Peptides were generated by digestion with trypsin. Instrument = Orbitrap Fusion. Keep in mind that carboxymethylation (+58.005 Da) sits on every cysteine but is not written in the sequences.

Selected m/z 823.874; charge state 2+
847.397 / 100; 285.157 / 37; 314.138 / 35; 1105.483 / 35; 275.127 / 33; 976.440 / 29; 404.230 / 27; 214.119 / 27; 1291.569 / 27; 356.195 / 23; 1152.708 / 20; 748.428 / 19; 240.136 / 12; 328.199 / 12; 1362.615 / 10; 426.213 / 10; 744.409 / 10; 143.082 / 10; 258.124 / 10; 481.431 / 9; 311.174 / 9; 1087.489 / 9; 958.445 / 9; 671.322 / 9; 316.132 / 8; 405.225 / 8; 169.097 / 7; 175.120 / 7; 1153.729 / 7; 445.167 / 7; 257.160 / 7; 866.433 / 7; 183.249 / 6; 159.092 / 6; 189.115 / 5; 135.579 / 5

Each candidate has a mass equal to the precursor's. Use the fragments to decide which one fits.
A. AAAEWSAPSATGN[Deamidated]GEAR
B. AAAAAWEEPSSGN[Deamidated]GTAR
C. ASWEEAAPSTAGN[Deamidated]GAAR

B

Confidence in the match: probable, 95%
Assigned peaks:
m/z 143.082: b2
m/z 159.092: immonium W
m/z 175.120: y1
m/z 214.119: b3
m/z 258.124: int. AW
m/z 285.157: b4
m/z 314.138: int. EPS
m/z 316.132: int. WE
m/z 328.199: a5
m/z 356.195: b5
m/z 404.230: y4
m/z 671.322: b7
m/z 847.397: y9
m/z 958.445: y10-H2O
m/z 976.440: y10
m/z 1087.489: y11-H2O
m/z 1105.483: y11
m/z 1291.569: y12
m/z 1362.615: y13